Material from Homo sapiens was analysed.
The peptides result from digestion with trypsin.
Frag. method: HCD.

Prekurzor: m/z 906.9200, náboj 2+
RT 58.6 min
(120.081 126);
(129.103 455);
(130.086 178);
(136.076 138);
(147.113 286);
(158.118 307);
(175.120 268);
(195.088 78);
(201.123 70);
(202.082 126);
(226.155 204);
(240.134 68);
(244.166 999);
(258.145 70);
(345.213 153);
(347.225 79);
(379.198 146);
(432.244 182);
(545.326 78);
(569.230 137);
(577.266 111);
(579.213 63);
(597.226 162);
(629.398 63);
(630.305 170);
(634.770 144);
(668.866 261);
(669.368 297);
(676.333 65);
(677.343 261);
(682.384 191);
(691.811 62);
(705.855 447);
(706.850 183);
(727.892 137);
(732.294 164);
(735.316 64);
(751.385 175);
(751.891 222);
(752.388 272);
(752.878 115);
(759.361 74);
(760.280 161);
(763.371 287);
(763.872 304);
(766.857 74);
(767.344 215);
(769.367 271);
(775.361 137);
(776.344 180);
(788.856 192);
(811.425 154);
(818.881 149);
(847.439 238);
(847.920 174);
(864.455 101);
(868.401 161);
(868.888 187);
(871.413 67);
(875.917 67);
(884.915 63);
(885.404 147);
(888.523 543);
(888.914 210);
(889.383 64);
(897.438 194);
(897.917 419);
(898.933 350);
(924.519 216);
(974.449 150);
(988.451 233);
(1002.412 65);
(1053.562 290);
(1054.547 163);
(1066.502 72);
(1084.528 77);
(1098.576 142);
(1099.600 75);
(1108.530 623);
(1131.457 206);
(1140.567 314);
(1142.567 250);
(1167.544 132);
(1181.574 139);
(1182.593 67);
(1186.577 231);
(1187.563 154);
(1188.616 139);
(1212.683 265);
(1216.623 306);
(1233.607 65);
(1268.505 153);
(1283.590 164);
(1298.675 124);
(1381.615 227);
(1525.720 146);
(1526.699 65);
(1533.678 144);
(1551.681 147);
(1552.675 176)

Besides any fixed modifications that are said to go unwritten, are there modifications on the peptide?
Yes, the peptide bears deamidation on N4.

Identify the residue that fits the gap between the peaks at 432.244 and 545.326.
Between the peaks lies a gap of 113.082, matching leucine or isoleucine (L/I), for which the residue mass is 113.084.

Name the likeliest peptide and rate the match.
ASEN(deam)GHYELEHLSTPK
Certainty: near certain

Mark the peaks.
y2 at 244.166, y1-H2O at 129.103, y12++ at 705.855, precursor-H2O++ at 897.917, y10 at 1216.623, y13++ M+1 at 763.872, y9 at 1053.562, y13++ at 763.371, y1 at 147.113, y11++ at 677.343, b12 at 1381.615, y8 at 924.519, b10 at 1131.457, y2-H2O at 226.155, y6 at 682.384, y4 at 432.244, b14-H2O++ at 776.344, y1-NH3 at 130.086, b14-NH3 at 1552.675, a7 at 732.294, b6 at 597.226, b7 at 760.280, y7 at 811.425, y3 at 345.213, b11 at 1268.505, y14-H2O++ at 818.881, b14-H2O at 1551.681, y13 at 1525.720, b11++ at 634.770, imm Y at 136.076, a6 at 569.230, y5 at 545.326, y15++ at 871.413, b9 at 1002.412, b6-H2O at 579.213

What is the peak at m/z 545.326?
What appears at m/z 545.326 is y5, namely the last 5 residues (LSTPK), charge 1+.

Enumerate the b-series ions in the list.
b6, b7, b9, b10, b11 and b12.